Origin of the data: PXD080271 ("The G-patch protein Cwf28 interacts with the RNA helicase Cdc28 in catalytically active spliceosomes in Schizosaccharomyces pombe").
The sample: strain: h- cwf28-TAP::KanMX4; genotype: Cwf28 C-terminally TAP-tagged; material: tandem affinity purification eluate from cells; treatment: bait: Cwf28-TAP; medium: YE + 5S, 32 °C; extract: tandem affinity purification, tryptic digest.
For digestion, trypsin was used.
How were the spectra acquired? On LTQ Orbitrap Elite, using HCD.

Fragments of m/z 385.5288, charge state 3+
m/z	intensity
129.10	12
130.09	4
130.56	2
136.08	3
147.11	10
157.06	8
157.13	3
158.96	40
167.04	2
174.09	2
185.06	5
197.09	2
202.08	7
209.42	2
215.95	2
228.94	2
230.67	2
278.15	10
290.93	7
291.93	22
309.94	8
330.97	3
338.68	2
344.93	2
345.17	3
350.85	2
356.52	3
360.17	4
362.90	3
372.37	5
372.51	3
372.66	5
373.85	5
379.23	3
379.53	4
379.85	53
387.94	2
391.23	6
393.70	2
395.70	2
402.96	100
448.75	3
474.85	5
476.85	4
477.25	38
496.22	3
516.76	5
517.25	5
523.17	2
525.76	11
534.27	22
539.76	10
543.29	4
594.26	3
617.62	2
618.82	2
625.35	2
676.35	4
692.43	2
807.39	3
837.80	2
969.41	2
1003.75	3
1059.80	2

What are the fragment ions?
ion	m/z
precursor-NH3+++	379.85
y8++	477.25
y9++	534.27
y1-H2O	129.10
y9-NH3++	525.76
y2	278.15
y1	147.11
b2	202.08
y3	391.23
b2-NH3	185.06
precursor-H2O+++	379.53
y1-NH3	130.09
y7++	448.75
b9-NH3++	496.22
y9+++	356.52
a2	174.09
y5	625.35

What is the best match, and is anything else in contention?
SNGDRPHLMK
Confidence: high